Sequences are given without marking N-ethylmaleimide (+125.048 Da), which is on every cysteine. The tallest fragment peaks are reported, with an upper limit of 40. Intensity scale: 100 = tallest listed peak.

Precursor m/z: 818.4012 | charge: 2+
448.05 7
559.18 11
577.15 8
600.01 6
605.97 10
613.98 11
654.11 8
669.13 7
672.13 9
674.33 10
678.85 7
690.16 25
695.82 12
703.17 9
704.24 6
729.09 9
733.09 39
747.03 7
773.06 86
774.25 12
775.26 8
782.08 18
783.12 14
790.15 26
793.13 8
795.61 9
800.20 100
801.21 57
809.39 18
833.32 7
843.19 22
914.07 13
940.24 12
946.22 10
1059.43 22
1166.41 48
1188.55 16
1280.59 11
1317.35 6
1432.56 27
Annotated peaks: [(1166.41, "y10"), (733.09, "y13++"), (1432.56, "b13"), (690.16, "y6"), (1059.43, "b10"), (809.39, "p-H2O++"), (1188.55, "b11"), (940.24, "y8"), (1280.59, "y11"), (559.18, "y5-H2O"), (946.22, "b9"), (672.13, "y6-H2O"), (577.15, "y5"), (448.05, "y4"), (833.32, "b8"), (1317.35, "b12")]
Best match: AVGQNPEHIIEEDGK, probability 99%
Mods: none; Mass error: -1.3 ppm; Bonds covered: 10 of 14; Specificity: one end was not made by the enzyme; Residues the ladder does not order: A1-V2, G3-Q4, P6-E7, G14-K15

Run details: Proteins were subjected to digestion with trypsin. Measured on Orbitrap Fusion Lumos (CID). Low-resolution MS/MS; allow 0.5 m/z on fragment masses.